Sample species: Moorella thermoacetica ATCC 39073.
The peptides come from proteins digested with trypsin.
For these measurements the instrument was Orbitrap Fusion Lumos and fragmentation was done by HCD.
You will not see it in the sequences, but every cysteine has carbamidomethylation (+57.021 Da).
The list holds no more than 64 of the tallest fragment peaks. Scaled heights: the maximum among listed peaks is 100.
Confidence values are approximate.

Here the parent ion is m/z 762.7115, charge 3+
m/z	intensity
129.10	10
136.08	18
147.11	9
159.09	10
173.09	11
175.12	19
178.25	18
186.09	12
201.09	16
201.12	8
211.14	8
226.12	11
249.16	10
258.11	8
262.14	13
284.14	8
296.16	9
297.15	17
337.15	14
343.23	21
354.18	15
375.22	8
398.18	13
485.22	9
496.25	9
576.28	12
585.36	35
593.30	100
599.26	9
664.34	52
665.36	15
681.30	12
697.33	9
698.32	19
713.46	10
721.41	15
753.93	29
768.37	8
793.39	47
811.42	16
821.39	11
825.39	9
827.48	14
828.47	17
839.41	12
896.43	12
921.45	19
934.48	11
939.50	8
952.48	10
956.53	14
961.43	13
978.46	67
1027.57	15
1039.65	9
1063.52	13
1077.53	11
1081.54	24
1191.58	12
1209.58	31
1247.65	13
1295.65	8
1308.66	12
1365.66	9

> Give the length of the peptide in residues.
21 residues long.

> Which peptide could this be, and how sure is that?
EAIAGPHYLEQVGQEAPGTYR
P(correct): 99%
Other candidates: n/a

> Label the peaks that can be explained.
136.08	imm Y
173.09	a_2
175.12	y_1
186.09	int(GQ)
201.09	b_2
226.12	int(AGP)
258.11	int(EQ)
296.16	b_3-H2O
297.15	y_5²⁺
398.18	int(PHY)
496.25	y_4
576.28	y_5-NH3
593.30	y_5
664.34	y_6
768.37	int(PHYLEQ)
793.39	y_7
821.39	b_8-H2O
839.41	b_8
921.45	y_8
934.48	b_9-H2O
952.48	b_9
961.43	y_9-NH3
978.46	y_9
1063.52	b_10-H2O
1077.53	y_10
1081.54	b_10
1191.58	b_11-H2O
1209.58	b_11
1308.66	b_12
1365.66	b_13

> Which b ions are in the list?
b2, b8, b9, b10, b11, b12 and b13.